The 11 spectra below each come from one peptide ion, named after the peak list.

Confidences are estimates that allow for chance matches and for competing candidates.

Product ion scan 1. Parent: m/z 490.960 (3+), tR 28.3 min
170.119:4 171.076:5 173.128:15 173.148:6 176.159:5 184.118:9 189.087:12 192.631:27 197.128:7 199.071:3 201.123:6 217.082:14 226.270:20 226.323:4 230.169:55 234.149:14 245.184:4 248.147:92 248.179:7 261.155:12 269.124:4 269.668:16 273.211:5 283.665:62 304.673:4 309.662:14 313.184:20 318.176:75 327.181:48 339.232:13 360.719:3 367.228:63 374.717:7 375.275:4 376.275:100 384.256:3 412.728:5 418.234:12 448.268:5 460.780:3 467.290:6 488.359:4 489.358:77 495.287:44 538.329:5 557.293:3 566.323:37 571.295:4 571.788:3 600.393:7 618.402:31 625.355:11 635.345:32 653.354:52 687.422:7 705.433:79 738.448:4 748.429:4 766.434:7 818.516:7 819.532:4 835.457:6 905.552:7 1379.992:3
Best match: (+229.16)-HQASISELK(+229.16) (firm, 99%)
Ions assigned:
170.119 4 ?
171.076 5 ?
173.128 15 internal SI-CO
173.148 6 ?
176.159 5 ?
184.118 9 b1^2
189.087 12 internal SE-CO
192.631 27 ?
197.128 7 ?
199.071 3 internal SE-H2O
201.123 6 internal SI
217.082 14 internal SE
226.270 20 ?
226.323 4 ?
230.169 55 whole tag
234.149 14 ?
245.184 4 y2^2
248.147 92 b2^2
248.179 7 ?
261.155 12 ?
269.124 4 ?
269.668 16 ?
273.211 5 ?
283.665 62 b3^2
304.673 4 ?
309.662 14 ?
313.184 20 ?
318.176 75 b4-H2O^2
327.181 48 b4^2
339.232 13 a1
360.719 3 ?
367.228 63 b1
374.717 7 b5-H2O^2
375.275 4 ?
376.275 100 y1
384.256 3 ?
412.728 5 ?
418.234 12 b6-H2O^2
448.268 5 ?
460.780 3 ?
467.290 6 a2
488.359 4 ?
489.358 77 y2
495.287 44 b2
538.329 5 a3
557.293 3 ?
566.323 37 b3
571.295 4 ?
571.788 3 ?
600.393 7 y3-H2O
618.402 31 y3
625.355 11 a4
635.345 32 b4-H2O
653.354 52 b4
687.422 7 y4-H2O
705.433 79 y4
738.448 4 a5
748.429 4 b5-H2O
766.434 7 b5
818.516 7 y5
819.532 4 ?
835.457 6 b6-H2O
905.552 7 y6
1379.992 3 ?

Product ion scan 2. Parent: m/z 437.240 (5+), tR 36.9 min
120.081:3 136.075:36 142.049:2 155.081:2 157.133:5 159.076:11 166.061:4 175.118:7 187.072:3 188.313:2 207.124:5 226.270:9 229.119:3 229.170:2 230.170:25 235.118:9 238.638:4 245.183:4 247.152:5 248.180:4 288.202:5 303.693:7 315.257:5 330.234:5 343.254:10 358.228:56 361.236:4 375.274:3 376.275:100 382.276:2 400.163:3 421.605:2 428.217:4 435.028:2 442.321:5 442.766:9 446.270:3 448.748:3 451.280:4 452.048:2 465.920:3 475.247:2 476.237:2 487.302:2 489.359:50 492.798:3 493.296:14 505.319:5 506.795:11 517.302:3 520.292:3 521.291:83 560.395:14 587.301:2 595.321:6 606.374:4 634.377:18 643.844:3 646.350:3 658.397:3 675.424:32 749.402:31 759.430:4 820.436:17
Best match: (+229.16)-LVPNHHFDPHLEASALR (good, 90%)
Ions assigned:
120.081 3 immonium F
136.075 36 ?
142.049 2 ?
155.081 2 ?
157.133 5 ?
159.076 11 ?
166.061 4 ?
175.118 7 y1
187.072 3 ?
188.313 2 ?
207.124 5 ?
226.270 9 ?
229.119 3 ?
229.170 2 ?
230.170 25 whole tag
235.118 9 ?
238.638 4 ?
245.183 4 ?
247.152 5 ?
248.180 4 ?
288.202 5 y2
303.693 7 ?
315.257 5 a1
330.234 5 ?
343.254 10 b1
358.228 56 ?
361.236 4 ?
375.274 3 ?
376.275 100 ?
382.276 2 ?
400.163 3 ?
421.605 2 ?
428.217 4 ?
435.028 2 ?
442.321 5 b2
442.766 9 ?
446.270 3 y4
448.748 3 y8^2
451.280 4 ?
452.048 2 ?
465.920 3 ?
475.247 2 b10^3
476.237 2 ?
487.302 2 ?
489.359 50 ?
492.798 3 ?
493.296 14 ?
505.319 5 ?
506.795 11 ?
517.302 3 y5
520.292 3 ?
521.291 83 ?
560.395 14 ?
587.301 2 ?
595.321 6 b8^2
606.374 4 ?
634.377 18 ?
643.844 3 b9^2
646.350 3 y6
658.397 3 ?
675.424 32 ?
749.402 31 ?
759.430 4 y7
820.436 17 ?

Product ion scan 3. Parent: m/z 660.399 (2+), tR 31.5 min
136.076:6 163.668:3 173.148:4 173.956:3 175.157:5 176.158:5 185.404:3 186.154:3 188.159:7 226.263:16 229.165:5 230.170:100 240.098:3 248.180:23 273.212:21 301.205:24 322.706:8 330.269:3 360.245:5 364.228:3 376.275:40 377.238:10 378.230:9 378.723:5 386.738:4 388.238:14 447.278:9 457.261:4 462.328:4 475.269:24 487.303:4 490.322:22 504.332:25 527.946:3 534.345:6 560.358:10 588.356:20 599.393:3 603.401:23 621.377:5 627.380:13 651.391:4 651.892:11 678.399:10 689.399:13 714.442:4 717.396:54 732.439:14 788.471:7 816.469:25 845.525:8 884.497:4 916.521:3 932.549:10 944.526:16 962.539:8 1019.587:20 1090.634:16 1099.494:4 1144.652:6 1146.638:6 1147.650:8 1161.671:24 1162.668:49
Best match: (+229.16)-ASSLEVQK(+229.16) (firm, 99%)
Ions assigned:
136.076 6 ?
163.668 3 ?
173.148 4 ?
173.956 3 ?
175.157 5 ?
176.158 5 ?
185.404 3 ?
186.154 3 ?
188.159 7 ?
226.263 16 ?
229.165 5 ?
230.170 100 whole tag
240.098 3 ?
248.180 23 ?
273.212 21 a1
301.205 24 b1
322.706 8 ?
330.269 3 ?
360.245 5 a2
364.228 3 ?
376.275 40 y1
377.238 10 ?
378.230 9 ?
378.723 5 ?
386.738 4 ?
388.238 14 b2
447.278 9 a3
457.261 4 b3-H2O
462.328 4 ?
475.269 24 b3
487.303 4 y2-NH3
490.322 22 ?
504.332 25 y2
527.946 3 ?
534.345 6 ?
560.358 10 a4
588.356 20 b4
599.393 3 ?
603.401 23 y3
621.377 5 ?
627.380 13 ?
651.391 4 p-H2O^2
651.892 11 p-NH3^2
678.399 10 ?
689.399 13 a5
714.442 4 ?
717.396 54 b5
732.439 14 y4
788.471 7 a6
816.469 25 b6
845.525 8 y5
884.497 4 ?
916.521 3 a7
932.549 10 y6
944.526 16 b7
962.539 8 ?
1019.587 20 y7
1090.634 16 ?
1099.494 4 ?
1144.652 6 ?
1146.638 6 ?
1147.650 8 ?
1161.671 24 ?
1162.668 49 ?

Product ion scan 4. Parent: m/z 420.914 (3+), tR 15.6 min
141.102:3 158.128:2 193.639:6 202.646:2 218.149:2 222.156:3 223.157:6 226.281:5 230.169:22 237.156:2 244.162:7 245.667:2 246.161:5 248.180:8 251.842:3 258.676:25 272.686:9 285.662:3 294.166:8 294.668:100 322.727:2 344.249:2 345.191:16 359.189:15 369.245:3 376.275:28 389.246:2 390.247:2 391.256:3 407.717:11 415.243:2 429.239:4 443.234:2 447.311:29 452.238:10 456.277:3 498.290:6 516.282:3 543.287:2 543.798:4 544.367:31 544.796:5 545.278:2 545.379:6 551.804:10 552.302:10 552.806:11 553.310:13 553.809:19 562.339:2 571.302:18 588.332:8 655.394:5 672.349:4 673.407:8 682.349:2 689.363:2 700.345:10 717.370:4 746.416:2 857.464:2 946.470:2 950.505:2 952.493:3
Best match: (+229.16)-RSDEPAK(+229.16) (firm, 99%)
Ions assigned:
141.102 3 ?
158.128 2 ?
193.639 6 b1^2
202.646 2 ?
218.149 2 ?
222.156 3 ?
223.157 6 ?
226.281 5 ?
230.169 22 whole tag
237.156 2 b2^2
244.162 7 ?
245.667 2 ?
246.161 5 ?
248.180 8 ?
251.842 3 ?
258.676 25 ?
272.686 9 y3^2
285.662 3 b3-H2O^2
294.166 8 ?
294.668 100 b3^2
322.727 2 ?
344.249 2 ?
345.191 16 ?
359.189 15 b4^2
369.245 3 ?
376.275 28 y1
389.246 2 ?
390.247 2 ?
391.256 3 ?
407.717 11 b5^2
415.243 2 p-NH3^3
429.239 4 ?
443.234 2 b6^2
447.311 29 y2
452.238 10 ?
456.277 3 b2-NH3
498.290 6 ?
516.282 3 ?
543.287 2 ?
543.798 4 ?
544.367 31 y3
544.796 5 ?
545.278 2 ?
545.379 6 ?
551.804 10 ?
552.302 10 ?
552.806 11 ?
553.310 13 ?
553.809 19 ?
562.339 2 ?
571.302 18 b3-NH3
588.332 8 b3
655.394 5 y4-H2O
672.349 4 ?
673.407 8 y4
682.349 2 ?
689.363 2 ?
700.345 10 b4-NH3
717.370 4 b4
746.416 2 ?
857.464 2 y6-H2O
946.470 2 ?
950.505 2 ?
952.493 3 ?

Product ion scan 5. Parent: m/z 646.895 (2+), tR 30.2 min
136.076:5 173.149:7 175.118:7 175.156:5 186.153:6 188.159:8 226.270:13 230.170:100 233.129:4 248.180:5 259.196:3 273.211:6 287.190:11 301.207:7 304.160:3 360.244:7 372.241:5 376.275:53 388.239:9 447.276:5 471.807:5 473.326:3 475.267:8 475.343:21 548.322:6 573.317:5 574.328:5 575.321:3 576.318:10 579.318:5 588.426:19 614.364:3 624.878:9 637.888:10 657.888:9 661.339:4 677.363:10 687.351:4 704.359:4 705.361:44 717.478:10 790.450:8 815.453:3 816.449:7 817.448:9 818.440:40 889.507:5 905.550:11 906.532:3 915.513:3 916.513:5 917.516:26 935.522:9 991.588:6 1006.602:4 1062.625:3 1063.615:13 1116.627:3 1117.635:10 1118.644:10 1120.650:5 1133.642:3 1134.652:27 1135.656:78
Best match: (+229.16)-GTSTELVK(+229.16) (firm, 99%)
Ions assigned:
136.076 5 ?
173.149 7 ?
175.118 7 ?
175.156 5 ?
186.153 6 ?
188.159 8 ?
226.270 13 ?
230.170 100 whole tag
233.129 4 ?
248.180 5 ?
259.196 3 a1
273.211 6 ?
287.190 11 b1
301.207 7 ?
304.160 3 ?
360.244 7 a2
372.241 5 ?
376.275 53 y1
388.239 9 b2
447.276 5 a3
471.807 5 ?
473.326 3 ?
475.267 8 b3
475.343 21 y2
548.322 6 a4
573.317 5 ?
574.328 5 ?
575.321 3 ?
576.318 10 b4
579.318 5 ?
588.426 19 y3
614.364 3 ?
624.878 9 ?
637.888 10 p-H2O^2
657.888 9 ?
661.339 4 ?
677.363 10 a5
687.351 4 b5-H2O
704.359 4 ?
705.361 44 b5
717.478 10 ?
790.450 8 a6
815.453 3 ?
816.449 7 ?
817.448 9 ?
818.440 40 b6
889.507 5 ?
905.550 11 y6
906.532 3 ?
915.513 3 ?
916.513 5 ?
917.516 26 b7
935.522 9 ?
991.588 6 ?
1006.602 4 y7
1062.625 3 ?
1063.615 13 ?
1116.627 3 ?
1117.635 10 ?
1118.644 10 ?
1120.650 5 ?
1133.642 3 ?
1134.652 27 ?
1135.656 78 ?

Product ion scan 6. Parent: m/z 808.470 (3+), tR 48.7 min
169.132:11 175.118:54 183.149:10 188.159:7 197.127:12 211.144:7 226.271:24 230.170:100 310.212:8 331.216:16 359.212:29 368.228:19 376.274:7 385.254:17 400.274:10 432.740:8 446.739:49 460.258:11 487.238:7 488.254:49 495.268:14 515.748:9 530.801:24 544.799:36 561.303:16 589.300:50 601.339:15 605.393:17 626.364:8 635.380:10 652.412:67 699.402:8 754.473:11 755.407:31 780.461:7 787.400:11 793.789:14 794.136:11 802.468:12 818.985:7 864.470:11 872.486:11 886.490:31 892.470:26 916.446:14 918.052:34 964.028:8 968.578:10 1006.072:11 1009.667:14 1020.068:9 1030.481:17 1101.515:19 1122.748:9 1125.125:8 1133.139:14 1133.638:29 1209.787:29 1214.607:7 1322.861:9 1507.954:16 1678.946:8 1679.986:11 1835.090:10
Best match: (+229.16)-EETPTEGGALSLK(+229.16)PGLPIR (firm, 99%)
Ions assigned:
169.132 11 ?
175.118 54 y1
183.149 10 internal LP-CO
188.159 7 ?
197.127 12 ?
211.144 7 internal LP
226.271 24 ?
230.170 100 whole tag
310.212 8 ?
331.216 16 a1
359.212 29 b1
368.228 19 y3-NH3
376.274 7 ?
385.254 17 y3
400.274 10 ?
432.740 8 ?
446.739 49 ?
460.258 11 a2
487.238 7 ?
488.254 49 b2
495.268 14 ?
515.748 9 ?
530.801 24 ?
544.799 36 ?
561.303 16 a3
589.300 50 b3
601.339 15 ?
605.393 17 y9^2
626.364 8 ?
635.380 10 y6-NH3
652.412 67 y6
699.402 8 ?
754.473 11 y13^2
755.407 31 ?
780.461 7 ?
787.400 11 b5
793.789 14 ?
794.136 11 ?
802.468 12 p-H2O^3
818.985 7 y14^2
864.470 11 ?
872.486 11 ?
886.490 31 b13^2
892.470 26 ?
916.446 14 b6
918.052 34 y16^2
964.028 8 ?
968.578 10 y17^2
1006.072 11 ?
1009.667 14 y7
1020.068 9 b16^2
1030.481 17 b8
1101.515 19 b9
1122.748 9 y8
1125.125 8 b18^2
1133.139 14 ?
1133.638 29 ?
1209.787 29 y9
1214.607 7 b10
1322.861 9 y10
1507.954 16 y13
1678.946 8 ?
1679.986 11 ?
1835.090 10 y16

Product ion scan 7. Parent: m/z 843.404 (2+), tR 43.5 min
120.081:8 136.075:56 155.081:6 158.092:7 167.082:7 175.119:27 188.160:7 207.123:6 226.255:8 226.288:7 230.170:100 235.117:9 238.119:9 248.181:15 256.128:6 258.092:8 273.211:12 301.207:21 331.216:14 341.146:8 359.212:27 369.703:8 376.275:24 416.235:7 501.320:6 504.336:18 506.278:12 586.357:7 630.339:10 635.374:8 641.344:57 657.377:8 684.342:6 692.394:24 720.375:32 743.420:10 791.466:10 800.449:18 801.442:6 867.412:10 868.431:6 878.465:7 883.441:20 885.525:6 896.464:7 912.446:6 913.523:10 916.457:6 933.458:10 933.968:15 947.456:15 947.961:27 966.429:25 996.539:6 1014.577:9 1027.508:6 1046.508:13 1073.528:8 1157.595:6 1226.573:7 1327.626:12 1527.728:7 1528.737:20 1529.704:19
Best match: (+229.16)-EFVDYYYSTNR (firm, 99%)
Ions assigned:
120.081 8 immonium F
136.075 56 immonium Y
155.081 6 ?
158.092 7 y1-NH3
167.082 7 ?
175.119 27 y1
188.160 7 ?
207.123 6 ?
226.255 8 ?
226.288 7 ?
230.170 100 whole tag
235.117 9 ?
238.119 9 ?
248.181 15 ?
256.128 6 ?
258.092 8 ?
273.211 12 ?
301.207 21 ?
331.216 14 a1
341.146 8 ?
359.212 27 b1
369.703 8 ?
376.275 24 ?
416.235 7 ?
501.320 6 ?
504.336 18 ?
506.278 12 b2
586.357 7 ?
630.339 10 ?
635.374 8 ?
641.344 57 ?
657.377 8 ?
684.342 6 ?
692.394 24 ?
720.375 32 b4
743.420 10 ?
791.466 10 ?
800.449 18 ?
801.442 6 ?
867.412 10 ?
868.431 6 ?
878.465 7 ?
883.441 20 b5
885.525 6 ?
896.464 7 ?
912.446 6 ?
913.523 10 ?
916.457 6 ?
933.458 10 ?
933.968 15 ?
947.456 15 ?
947.961 27 ?
966.429 25 y7
996.539 6 ?
1014.577 9 ?
1027.508 6 ?
1046.508 13 b6
1073.528 8 ?
1157.595 6 ?
1226.573 7 ?
1327.626 12 ?
1527.728 7 ?
1528.737 20 ?
1529.704 19 ?

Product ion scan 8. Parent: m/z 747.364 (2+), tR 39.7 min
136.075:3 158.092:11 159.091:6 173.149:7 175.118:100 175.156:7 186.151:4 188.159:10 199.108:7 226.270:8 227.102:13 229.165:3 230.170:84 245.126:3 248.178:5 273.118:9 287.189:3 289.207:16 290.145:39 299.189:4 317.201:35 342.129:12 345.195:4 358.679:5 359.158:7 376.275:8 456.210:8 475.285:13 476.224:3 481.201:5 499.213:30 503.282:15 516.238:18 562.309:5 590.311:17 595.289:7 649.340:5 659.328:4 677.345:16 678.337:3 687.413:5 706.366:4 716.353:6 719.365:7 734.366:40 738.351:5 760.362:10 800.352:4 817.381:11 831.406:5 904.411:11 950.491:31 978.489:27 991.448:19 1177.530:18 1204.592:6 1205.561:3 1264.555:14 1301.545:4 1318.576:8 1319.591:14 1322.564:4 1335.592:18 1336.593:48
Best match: (+229.16)-SWSSGPFPEDR (firm, 99%)
Ions assigned:
136.075 3 ?
158.092 11 y1-NH3
159.091 6 immonium W
173.149 7 ?
175.118 100 y1
175.156 7 ?
186.151 4 ?
188.159 10 ?
199.108 7 internal PE-CO
226.270 8 ?
227.102 13 internal PE
229.165 3 ?
230.170 84 whole tag
245.126 3 internal PF
248.178 5 ?
273.118 9 y2-NH3
287.189 3 ?
289.207 16 a1
290.145 39 y2
299.189 4 ?
317.201 35 b1
342.129 12 internal PED
345.195 4 ?
358.679 5 ?
359.158 7 ?
376.275 8 ?
456.210 8 ?
475.285 13 a2
476.224 3 ?
481.201 5 ?
499.213 30 y4-NH3
503.282 15 b2
516.238 18 y4
562.309 5 a3
590.311 17 b3
595.289 7 ?
649.340 5 ?
659.328 4 b4-H2O
677.345 16 b4
678.337 3 ?
687.413 5 ?
706.366 4 a5
716.353 6 b5-H2O
719.365 7 ?
734.366 40 b5
738.351 5 p-H2O^2
760.362 10 y6
800.352 4 y7-NH3
817.381 11 y7
831.406 5 b6
904.411 11 y8
950.491 31 a7
978.489 27 b7
991.448 19 y9
1177.530 18 y10
1204.592 6 b9
1205.561 3 ?
1264.555 14 ?
1301.545 4 ?
1318.576 8 ?
1319.591 14 b10
1322.564 4 ?
1335.592 18 ?
1336.593 48 ?

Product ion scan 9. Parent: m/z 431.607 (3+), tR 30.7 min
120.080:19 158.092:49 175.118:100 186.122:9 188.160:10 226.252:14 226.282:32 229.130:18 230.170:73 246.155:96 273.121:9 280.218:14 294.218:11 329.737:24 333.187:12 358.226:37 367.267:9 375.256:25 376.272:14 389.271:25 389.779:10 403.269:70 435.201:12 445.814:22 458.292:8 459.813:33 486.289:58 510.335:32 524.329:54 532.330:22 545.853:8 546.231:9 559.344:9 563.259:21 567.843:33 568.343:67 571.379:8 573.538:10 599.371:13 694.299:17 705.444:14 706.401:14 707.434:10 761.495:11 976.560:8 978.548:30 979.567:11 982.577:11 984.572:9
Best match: (+229.16)-K(+229.16)AFLEAR (firm, 98%)
Ions assigned:
120.080 19 immonium F
158.092 49 y1-NH3
175.118 100 y1
186.122 9 ?
188.160 10 ?
226.252 14 ?
226.282 32 ?
229.130 18 y2-NH3
230.170 73 whole tag
246.155 96 y2
273.121 9 ?
280.218 14 ?
294.218 11 b1^2
329.737 24 b2^2
333.187 12 ?
358.226 37 ?
367.267 9 ?
375.256 25 ?
376.272 14 ?
389.271 25 ?
389.779 10 ?
403.269 70 b3^2
435.201 12 ?
445.814 22 ?
458.292 8 ?
459.813 33 b4^2
486.289 58 ?
510.335 32 ?
524.329 54 b5^2
532.330 22 ?
545.853 8 ?
546.231 9 ?
559.344 9 ?
563.259 21 ?
567.843 33 ?
568.343 67 ?
571.379 8 ?
573.538 10 ?
599.371 13 ?
694.299 17 ?
705.444 14 ?
706.401 14 ?
707.434 10 ?
761.495 11 ?
976.560 8 ?
978.548 30 ?
979.567 11 ?
982.577 11 ?
984.572 9 ?

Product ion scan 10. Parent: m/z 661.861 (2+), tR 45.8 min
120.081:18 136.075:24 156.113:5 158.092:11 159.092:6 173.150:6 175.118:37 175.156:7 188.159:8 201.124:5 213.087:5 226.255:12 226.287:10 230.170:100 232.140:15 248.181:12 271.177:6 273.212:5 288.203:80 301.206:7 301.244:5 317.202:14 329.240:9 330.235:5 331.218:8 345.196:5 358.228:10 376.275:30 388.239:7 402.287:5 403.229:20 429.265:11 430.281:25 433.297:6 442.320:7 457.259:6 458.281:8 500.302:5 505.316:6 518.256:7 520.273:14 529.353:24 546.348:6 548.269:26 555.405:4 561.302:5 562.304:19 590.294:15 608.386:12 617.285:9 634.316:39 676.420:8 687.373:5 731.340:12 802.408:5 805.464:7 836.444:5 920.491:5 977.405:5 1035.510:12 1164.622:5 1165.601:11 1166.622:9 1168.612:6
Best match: (+229.16)-SLVFEDDLR (firm, 99%)
Ions assigned:
120.081 18 immonium F
136.075 24 ?
156.113 5 ?
158.092 11 y1-NH3
159.092 6 ?
173.150 6 ?
175.118 37 y1
175.156 7 ?
188.159 8 ?
201.124 5 ?
213.087 5 ?
226.255 12 ?
226.287 10 ?
230.170 100 whole tag
232.140 15 ?
248.181 12 ?
271.177 6 y2-NH3
273.212 5 ?
288.203 80 y2
301.206 7 ?
301.244 5 ?
317.202 14 b1
329.240 9 ?
330.235 5 ?
331.218 8 ?
345.196 5 ?
358.228 10 ?
376.275 30 ?
388.239 7 ?
402.287 5 a2
403.229 20 y3
429.265 11 ?
430.281 25 b2
433.297 6 ?
442.320 7 ?
457.259 6 ?
458.281 8 ?
500.302 5 ?
505.316 6 ?
518.256 7 y4
520.273 14 ?
529.353 24 b3
546.348 6 ?
548.269 26 ?
555.405 4 ?
561.302 5 ?
562.304 19 ?
590.294 15 ?
608.386 12 ?
617.285 9 ?
634.316 39 ?
676.420 8 b4
687.373 5 ?
731.340 12 ?
802.408 5 ?
805.464 7 b5
836.444 5 ?
920.491 5 b6
977.405 5 ?
1035.510 12 b7
1164.622 5 ?
1165.601 11 ?
1166.622 9 ?
1168.612 6 ?

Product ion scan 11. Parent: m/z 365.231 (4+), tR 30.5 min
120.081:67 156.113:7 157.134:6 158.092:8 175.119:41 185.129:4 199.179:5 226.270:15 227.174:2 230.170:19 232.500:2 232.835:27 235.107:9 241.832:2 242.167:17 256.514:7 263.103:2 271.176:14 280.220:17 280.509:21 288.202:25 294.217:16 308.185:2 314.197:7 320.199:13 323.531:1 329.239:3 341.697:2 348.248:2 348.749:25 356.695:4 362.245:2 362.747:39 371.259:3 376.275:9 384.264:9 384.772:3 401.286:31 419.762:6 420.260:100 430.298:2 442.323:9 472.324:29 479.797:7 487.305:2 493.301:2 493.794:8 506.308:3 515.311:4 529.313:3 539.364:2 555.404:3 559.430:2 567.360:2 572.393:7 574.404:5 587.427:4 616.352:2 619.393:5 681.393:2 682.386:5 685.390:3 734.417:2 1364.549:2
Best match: (+229.16)-K(+229.16)HDFAIIR (firm, 99%)
Ions assigned:
120.081 67 immonium F
156.113 7 ?
157.134 6 internal AI-CO
158.092 8 y1-NH3
175.119 41 y1
185.129 4 internal AI
199.179 5 internal II-CO
226.270 15 ?
227.174 2 internal II
230.170 19 whole tag
232.500 2 ?
232.835 27 ?
235.107 9 internal DF-CO
241.832 2 ?
242.167 17 b2^3
256.514 7 ?
263.103 2 internal DF
271.176 14 y2-NH3
280.220 17 ?
280.509 21 b3^3
288.202 25 y2
294.217 16 b1^2
308.185 2 ?
314.197 7 ?
320.199 13 ?
323.531 1 ?
329.239 3 ?
341.697 2 ?
348.248 2 ?
348.749 25 ?
356.695 4 ?
362.245 2 ?
362.747 39 b2^2
371.259 3 ?
376.275 9 ?
384.264 9 y3-NH3
384.772 3 ?
401.286 31 y3
419.762 6 ?
420.260 100 b3^2
430.298 2 ?
442.323 9 ?
472.324 29 y4
479.797 7 ?
487.305 2 ?
493.301 2 ?
493.794 8 b4^2
506.308 3 ?
515.311 4 ?
529.313 3 b5^2
539.364 2 ?
555.404 3 ?
559.430 2 a1
567.360 2 ?
572.393 7 ?
574.404 5 ?
587.427 4 b1
616.352 2 ?
619.393 5 y5
681.393 2 ?
682.386 5 ?
685.390 3 ?
734.417 2 y6
1364.549 2 ?

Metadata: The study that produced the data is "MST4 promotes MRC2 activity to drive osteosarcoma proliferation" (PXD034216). Species of origin: Homo sapiens. The sample: strain: SaOS-2; material: osteosarcoma cells; tmt mix: MST4 overexpression and empty vector control, three replicates each. Digestion of the proteins employed trypsin. Data were collected with HCD fragmentation on Orbitrap Fusion.